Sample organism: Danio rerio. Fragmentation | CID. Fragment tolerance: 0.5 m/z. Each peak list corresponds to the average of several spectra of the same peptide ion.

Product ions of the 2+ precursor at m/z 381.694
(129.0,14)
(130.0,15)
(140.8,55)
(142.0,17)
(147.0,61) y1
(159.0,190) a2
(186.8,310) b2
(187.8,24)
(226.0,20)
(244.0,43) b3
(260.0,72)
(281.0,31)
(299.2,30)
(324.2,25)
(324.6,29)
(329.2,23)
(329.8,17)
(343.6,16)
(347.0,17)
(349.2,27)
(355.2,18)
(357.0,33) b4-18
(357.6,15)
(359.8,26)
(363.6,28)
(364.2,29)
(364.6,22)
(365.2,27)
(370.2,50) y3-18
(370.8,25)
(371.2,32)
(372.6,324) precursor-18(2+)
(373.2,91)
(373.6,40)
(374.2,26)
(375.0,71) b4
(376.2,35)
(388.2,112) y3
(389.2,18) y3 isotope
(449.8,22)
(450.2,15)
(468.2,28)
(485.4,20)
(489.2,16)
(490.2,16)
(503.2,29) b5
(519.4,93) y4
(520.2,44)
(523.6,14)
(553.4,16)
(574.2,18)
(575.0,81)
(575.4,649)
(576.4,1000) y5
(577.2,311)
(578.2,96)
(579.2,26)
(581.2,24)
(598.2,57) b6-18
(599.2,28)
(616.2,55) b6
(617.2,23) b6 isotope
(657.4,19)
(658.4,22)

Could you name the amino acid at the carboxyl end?
The residue is lysine (K).

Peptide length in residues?
7 amino acid residues.

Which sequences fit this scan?
DAGMQLK
Confidence: 99%

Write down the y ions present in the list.
y1, y3, y4 and y5.

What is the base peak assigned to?
The peak at m/z 576.4 comes from y5, that is, the last 5 residues (GMQLK), charge 1+.